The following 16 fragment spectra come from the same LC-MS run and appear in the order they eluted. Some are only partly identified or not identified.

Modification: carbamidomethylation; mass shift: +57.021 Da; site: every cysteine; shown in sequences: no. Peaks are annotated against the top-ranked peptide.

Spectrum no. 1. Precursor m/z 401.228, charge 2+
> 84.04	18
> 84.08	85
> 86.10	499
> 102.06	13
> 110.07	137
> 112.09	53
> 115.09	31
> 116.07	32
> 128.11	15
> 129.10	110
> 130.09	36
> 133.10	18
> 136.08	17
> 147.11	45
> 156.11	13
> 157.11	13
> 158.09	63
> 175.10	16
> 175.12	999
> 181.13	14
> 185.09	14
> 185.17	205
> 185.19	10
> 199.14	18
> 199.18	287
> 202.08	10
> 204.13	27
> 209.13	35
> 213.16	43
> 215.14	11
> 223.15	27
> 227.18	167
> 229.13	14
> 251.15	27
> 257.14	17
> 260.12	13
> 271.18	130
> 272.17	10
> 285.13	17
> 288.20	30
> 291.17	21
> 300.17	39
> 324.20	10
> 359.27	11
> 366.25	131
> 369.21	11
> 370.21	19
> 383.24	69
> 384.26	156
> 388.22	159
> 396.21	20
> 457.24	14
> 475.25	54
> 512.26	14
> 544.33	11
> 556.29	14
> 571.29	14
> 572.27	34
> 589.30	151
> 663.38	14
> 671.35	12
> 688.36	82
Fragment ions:
mz,ion
147.11,y1
204.13,y2
291.17,y3
388.22,y4
475.25,y5
589.30,y6
688.36,y7
213.16,b2
129.10,y1-H2O
130.09,y1-NH3
370.21,y4-H2O
457.24,y5-H2O
571.29,y6-H2O
572.27,y6-NH3
185.17,a2
84.08,imm. K-NH3
86.10,imm. L/I
Rank 1: IVNSPSGK 0.99
Chemical formula: C34H60N10O12
Order not shown by the fragments: none

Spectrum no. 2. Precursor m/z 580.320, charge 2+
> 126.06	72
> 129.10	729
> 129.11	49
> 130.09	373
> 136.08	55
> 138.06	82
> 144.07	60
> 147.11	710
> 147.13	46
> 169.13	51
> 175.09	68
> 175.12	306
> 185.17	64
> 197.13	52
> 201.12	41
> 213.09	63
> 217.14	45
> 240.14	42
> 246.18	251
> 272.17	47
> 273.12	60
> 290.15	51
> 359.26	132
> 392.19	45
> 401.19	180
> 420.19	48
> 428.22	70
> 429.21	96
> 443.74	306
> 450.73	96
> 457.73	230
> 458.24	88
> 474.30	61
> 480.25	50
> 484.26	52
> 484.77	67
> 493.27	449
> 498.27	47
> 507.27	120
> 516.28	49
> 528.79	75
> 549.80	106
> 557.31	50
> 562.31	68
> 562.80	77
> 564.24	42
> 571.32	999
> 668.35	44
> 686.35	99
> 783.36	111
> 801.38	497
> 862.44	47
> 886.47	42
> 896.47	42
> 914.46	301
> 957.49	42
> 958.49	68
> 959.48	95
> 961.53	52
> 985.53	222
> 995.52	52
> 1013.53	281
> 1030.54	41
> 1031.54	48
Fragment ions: no assignments
Rank 1: unassigned

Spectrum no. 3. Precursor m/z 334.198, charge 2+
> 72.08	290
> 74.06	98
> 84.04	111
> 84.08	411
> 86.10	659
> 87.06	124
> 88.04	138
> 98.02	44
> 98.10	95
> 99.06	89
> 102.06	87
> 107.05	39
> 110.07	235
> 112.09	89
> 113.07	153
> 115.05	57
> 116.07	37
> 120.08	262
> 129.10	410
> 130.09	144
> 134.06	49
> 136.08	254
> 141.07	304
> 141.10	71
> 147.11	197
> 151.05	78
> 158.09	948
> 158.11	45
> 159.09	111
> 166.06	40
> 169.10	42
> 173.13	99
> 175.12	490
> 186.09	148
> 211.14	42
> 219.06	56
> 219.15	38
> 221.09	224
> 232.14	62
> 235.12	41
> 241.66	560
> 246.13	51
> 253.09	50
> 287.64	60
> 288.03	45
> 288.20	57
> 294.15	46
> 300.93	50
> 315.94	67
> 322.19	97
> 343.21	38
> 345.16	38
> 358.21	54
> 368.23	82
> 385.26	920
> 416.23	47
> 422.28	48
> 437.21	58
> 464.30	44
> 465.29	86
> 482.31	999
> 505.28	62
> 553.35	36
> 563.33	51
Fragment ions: no assignments
Rank 1: unknown

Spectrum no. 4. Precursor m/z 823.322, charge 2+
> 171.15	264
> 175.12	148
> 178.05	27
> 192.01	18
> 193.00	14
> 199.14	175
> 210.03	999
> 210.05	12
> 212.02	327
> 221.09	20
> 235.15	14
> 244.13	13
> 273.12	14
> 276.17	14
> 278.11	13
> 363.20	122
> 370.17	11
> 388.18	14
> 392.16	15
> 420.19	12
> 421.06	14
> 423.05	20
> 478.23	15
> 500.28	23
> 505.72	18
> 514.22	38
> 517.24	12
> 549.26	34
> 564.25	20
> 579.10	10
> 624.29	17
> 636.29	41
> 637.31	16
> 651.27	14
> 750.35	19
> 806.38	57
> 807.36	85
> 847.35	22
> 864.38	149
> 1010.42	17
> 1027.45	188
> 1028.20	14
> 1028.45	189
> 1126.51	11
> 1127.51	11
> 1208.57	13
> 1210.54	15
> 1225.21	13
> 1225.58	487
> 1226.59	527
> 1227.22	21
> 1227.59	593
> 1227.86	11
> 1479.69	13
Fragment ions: no assignments
Rank 1: not identified

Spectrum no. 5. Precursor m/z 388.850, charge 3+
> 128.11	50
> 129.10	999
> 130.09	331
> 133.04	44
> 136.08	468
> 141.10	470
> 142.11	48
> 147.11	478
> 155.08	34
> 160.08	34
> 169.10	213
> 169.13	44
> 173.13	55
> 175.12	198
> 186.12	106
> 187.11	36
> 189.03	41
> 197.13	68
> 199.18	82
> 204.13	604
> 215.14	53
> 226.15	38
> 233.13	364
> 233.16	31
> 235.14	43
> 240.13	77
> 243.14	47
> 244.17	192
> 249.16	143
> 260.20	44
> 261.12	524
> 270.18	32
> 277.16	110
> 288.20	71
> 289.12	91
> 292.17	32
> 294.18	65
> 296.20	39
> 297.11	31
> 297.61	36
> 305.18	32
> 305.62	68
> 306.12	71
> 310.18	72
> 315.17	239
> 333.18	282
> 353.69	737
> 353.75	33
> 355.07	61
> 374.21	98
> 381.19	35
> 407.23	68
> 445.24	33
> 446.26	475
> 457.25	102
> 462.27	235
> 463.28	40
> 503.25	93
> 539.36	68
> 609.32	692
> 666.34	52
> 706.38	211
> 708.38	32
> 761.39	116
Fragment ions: no assignments
Rank 1: none found

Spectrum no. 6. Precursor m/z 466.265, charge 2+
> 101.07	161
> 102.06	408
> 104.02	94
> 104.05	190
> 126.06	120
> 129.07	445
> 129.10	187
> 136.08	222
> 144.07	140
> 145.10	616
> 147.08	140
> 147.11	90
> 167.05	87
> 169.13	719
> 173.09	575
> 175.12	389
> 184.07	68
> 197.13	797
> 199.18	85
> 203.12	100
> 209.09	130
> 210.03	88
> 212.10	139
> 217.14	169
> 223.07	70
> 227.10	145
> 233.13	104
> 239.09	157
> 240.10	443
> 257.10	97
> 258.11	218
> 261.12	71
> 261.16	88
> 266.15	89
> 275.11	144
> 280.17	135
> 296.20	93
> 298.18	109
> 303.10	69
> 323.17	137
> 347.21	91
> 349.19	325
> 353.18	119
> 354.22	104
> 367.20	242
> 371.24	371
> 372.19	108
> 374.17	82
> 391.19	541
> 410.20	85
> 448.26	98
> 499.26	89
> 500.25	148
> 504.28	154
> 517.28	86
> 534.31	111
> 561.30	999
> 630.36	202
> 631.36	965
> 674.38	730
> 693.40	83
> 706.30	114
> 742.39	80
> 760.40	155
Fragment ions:
mz,ion
175.12,y1
391.19,y3
504.28,y4
561.30,y5
674.38,y6
374.17,y3-NH3
102.06,imm. E
Rank 1: KEIGLSER 0.90
Chemical formula: C39H70N12O14
Order not shown by the fragments: K1-E2, S6-E7

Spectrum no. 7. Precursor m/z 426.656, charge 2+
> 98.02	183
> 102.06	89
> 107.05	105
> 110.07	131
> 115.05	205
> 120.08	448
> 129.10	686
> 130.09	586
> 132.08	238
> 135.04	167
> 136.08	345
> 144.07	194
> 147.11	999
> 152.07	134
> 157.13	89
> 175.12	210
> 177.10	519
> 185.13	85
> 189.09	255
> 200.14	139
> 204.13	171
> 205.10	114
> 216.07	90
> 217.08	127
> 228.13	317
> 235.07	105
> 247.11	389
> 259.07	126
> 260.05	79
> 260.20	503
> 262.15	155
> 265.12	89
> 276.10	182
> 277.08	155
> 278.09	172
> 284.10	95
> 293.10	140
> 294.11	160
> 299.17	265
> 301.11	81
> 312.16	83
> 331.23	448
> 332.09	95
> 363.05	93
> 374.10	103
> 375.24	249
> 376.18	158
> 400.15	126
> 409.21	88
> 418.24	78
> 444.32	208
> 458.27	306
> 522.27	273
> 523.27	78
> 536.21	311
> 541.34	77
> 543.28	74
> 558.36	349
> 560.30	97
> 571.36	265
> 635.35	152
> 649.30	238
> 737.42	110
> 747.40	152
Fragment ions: no assignments
Rank 1: none found

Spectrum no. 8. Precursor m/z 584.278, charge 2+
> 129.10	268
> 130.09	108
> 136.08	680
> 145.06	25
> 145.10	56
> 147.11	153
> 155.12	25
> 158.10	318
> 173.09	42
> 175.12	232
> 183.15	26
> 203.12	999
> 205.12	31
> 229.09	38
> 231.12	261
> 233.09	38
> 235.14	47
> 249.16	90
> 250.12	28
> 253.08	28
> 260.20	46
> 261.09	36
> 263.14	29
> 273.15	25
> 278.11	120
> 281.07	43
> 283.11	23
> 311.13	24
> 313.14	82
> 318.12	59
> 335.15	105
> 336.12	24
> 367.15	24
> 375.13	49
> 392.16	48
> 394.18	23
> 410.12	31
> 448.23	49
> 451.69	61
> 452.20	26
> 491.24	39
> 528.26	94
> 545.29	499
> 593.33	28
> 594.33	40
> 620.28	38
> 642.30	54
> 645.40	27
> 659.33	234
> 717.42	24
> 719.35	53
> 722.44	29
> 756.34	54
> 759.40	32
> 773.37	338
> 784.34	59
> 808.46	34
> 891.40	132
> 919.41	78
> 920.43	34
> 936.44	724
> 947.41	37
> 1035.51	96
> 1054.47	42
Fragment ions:
mz,ion
175.12,y1
335.15,y2
448.23,y3
545.29,y4
273.15,y4++
659.33,y5
773.37,y6
936.44,y7
1035.51,y8
231.12,b2
394.18,b3
318.12,y2-NH3
528.26,y4-NH3
642.30,y5-NH3
756.34,y6-NH3
919.41,y7-NH3
203.12,a2
229.09,int(NN)
235.14,int(VY-CO)
250.12,int(YN-CO)
263.14,int(VY)
278.11,int(YN)
392.16,int(YNN)
136.08,imm. Y
Rank 1: MVYNNPICR selected as M+1 0.90
Chemical formula: C49H79N15O14S2
Order not shown by the fragments: none

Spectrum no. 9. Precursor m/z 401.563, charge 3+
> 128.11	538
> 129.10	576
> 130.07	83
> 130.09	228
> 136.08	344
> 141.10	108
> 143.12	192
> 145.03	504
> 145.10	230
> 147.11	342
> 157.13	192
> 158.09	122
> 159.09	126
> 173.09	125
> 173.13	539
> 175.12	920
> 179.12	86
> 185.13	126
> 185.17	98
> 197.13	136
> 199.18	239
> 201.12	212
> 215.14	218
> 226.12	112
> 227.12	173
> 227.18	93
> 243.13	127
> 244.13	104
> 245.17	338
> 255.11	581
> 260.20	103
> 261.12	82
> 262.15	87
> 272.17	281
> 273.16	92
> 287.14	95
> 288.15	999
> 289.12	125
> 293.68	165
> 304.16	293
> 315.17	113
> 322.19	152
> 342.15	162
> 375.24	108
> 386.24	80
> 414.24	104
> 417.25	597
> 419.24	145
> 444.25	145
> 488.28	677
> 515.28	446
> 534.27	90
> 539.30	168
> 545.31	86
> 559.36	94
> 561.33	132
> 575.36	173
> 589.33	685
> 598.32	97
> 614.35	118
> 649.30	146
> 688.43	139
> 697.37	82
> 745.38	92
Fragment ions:
mz,ion
175.12,y1
304.16,y2
417.25,y3
488.28,y4
589.33,y5
201.12,b2
444.25,b4
515.28,b5
614.35,b6
158.09,y1-NH3
287.14,y2-NH3
173.13,a2
315.17,int(KDA)
414.24,int(KDAV)
Rank 1: SLKDAVTALER 0.99
Chemical formula: C51H91N15O18
Order not shown by the fragments: S1-L2, K3-D4

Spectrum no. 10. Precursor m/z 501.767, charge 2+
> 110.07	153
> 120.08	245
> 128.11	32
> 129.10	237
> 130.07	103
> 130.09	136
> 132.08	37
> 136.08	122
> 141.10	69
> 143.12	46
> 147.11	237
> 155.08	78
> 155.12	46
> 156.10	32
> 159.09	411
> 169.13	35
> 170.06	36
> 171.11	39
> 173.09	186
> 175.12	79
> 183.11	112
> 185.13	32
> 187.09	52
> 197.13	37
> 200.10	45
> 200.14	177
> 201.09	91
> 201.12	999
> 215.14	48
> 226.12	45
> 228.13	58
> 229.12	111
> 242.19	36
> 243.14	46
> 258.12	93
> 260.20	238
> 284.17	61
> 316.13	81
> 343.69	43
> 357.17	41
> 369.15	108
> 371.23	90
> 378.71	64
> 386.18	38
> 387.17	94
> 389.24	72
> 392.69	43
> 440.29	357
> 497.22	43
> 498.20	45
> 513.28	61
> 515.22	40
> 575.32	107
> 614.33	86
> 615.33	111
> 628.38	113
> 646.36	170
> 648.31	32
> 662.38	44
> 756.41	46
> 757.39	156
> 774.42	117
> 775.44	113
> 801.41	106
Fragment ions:
mz,ion
147.11,y1
260.20,y2
389.24,y3
575.32,y4
646.36,y5
774.42,y6
229.12,b2
357.17,b3
129.10,y1-H2O
130.09,y1-NH3
242.19,y2-H2O
371.23,y3-H2O
756.41,y6-H2O
757.39,y6-NH3
378.71,y6-H2O++
201.12,a2
200.10,int(QA)
215.14,int(EL-CO)
243.14,int(EL)
258.12,int(AW)
387.17,int(AWE)
159.09,imm. W
Rank 1: DLQAWELK 0.95
Chemical formula: C46H71N11O14
Order not shown by the fragments: D1-L2

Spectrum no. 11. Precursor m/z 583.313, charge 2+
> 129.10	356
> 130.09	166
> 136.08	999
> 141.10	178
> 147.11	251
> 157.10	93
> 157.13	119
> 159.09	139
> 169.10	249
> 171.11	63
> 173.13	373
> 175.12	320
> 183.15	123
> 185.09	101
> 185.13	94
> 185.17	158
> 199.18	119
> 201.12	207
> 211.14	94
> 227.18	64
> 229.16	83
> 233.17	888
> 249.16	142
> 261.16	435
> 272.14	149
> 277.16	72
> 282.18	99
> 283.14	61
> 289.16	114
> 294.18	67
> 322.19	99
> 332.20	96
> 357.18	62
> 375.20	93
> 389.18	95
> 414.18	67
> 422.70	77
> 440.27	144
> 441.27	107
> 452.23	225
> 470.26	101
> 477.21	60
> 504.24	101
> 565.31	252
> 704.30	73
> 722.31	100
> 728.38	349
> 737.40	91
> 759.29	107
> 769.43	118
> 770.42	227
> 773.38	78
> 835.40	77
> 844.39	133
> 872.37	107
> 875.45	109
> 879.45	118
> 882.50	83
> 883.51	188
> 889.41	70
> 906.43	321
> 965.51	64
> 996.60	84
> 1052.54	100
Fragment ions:
mz,ion
175.12,y1
322.19,y2
737.40,y6
965.51,y8
1052.54,y9
201.12,b2
173.13,a2
Rank 1: ISDINTSLFR 0.65

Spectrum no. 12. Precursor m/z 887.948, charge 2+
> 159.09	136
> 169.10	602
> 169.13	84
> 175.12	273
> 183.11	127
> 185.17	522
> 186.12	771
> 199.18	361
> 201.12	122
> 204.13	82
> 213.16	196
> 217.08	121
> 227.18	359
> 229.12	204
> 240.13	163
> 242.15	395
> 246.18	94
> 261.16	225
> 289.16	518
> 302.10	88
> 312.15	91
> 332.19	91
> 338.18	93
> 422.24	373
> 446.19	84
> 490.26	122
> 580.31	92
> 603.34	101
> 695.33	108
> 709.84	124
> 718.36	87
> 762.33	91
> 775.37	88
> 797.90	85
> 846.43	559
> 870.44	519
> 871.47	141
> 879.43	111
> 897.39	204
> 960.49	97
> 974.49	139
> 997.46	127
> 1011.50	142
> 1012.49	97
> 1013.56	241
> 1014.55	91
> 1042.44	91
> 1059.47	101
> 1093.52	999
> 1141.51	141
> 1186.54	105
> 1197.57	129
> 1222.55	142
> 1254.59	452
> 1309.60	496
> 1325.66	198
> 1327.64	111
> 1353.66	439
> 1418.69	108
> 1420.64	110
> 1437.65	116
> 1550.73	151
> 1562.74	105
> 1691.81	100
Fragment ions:
mz,ion
204.13,y2
261.16,y3
332.19,y4
490.26,y6
603.34,y7
1013.56,y11
762.33,b6
186.12,y2-H2O
1042.44,b9-NH3
879.43,prec-NH3++
159.09,imm. W
Rank 1: KWDTCAPEAILSAAGGK 0.85
Chemical formula: C77H123N21O25S
Order not shown by the fragments: K1-A6, P7-I10, S12-A13, G16-K17

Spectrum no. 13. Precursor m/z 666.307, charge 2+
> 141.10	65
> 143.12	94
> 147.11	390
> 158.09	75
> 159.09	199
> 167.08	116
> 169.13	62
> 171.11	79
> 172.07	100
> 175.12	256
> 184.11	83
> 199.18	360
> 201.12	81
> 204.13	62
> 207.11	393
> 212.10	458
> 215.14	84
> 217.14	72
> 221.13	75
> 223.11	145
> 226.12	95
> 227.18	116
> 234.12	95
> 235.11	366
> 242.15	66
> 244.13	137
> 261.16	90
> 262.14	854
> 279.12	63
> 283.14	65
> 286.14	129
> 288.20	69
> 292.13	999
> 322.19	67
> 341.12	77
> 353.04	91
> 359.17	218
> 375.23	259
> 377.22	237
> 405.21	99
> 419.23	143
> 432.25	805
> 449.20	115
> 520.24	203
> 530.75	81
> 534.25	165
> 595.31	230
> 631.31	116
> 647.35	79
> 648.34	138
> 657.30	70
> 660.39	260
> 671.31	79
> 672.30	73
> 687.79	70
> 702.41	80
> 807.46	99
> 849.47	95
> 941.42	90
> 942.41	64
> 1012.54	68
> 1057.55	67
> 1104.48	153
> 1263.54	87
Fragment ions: no assignments
Rank 1: none found

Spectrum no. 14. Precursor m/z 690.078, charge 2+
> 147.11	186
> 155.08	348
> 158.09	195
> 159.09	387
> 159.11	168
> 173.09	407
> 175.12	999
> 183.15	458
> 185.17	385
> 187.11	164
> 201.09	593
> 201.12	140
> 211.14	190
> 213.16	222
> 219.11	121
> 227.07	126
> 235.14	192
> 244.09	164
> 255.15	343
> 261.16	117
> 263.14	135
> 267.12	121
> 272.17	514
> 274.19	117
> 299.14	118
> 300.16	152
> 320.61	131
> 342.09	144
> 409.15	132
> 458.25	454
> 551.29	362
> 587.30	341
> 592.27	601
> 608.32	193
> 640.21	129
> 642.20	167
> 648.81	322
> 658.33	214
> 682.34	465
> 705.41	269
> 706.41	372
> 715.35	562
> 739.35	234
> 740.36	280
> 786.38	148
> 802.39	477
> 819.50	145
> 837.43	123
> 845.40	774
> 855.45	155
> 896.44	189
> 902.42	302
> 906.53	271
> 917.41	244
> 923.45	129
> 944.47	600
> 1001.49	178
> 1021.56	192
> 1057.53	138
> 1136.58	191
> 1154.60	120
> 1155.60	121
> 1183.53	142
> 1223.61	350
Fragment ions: no assignments
Rank 1: unknown

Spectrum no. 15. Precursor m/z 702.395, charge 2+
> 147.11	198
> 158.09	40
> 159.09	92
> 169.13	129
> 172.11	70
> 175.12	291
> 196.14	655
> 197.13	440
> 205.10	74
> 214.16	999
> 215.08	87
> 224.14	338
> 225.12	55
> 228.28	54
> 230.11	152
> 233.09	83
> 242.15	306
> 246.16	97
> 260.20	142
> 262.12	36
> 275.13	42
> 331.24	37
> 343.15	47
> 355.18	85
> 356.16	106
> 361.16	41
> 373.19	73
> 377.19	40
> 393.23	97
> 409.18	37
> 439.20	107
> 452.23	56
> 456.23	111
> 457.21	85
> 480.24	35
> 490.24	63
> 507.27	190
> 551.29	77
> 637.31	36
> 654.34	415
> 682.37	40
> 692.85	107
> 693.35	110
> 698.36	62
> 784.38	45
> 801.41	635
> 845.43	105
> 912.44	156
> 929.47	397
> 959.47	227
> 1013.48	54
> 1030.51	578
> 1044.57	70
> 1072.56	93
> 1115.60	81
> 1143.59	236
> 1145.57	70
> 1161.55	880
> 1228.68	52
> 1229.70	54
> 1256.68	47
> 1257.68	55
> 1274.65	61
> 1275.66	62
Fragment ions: no assignments
Rank 1: no reliable match
Several fragments fit a peptide of similar m/z: QIMTQFFNFAR, charge 2, m/z 701.85; its peaks: y1 175.12, b2 242.15, y2 246.16, b3 373.19, y3 393.23, y4 507.27, y5 654.34, y6 801.41, y7 929.47, y8 1030.51, y9 1161.55

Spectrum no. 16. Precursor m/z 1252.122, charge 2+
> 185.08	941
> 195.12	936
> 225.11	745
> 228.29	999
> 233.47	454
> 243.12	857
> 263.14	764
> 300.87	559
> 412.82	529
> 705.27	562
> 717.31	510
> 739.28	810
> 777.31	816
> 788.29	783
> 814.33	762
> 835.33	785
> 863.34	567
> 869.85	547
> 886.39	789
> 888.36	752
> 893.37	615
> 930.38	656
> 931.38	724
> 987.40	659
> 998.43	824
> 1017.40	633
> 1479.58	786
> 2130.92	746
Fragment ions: no assignments
Rank 1: no peptide assigned

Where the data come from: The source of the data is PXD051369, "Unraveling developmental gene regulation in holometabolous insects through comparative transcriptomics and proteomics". In terms of species, the sample is from Bombyx mori. Cryo-milled whole animals lysed in LDS/DTT, short NuPAGE gel run, in-gel trypsin digestion, C18 StageTips; 50 cm C18 nanoLC, Orbitrap Exploris 480, positive mode, top-20 DDA; MaxQuant LFQ. Conditions of this sample: material: whole animal; time: egg, freshly laid (white); stage: egg. The digestion used trypsin. Recorded with HCD fragmentation (instrument: Orbitrap Exploris 480).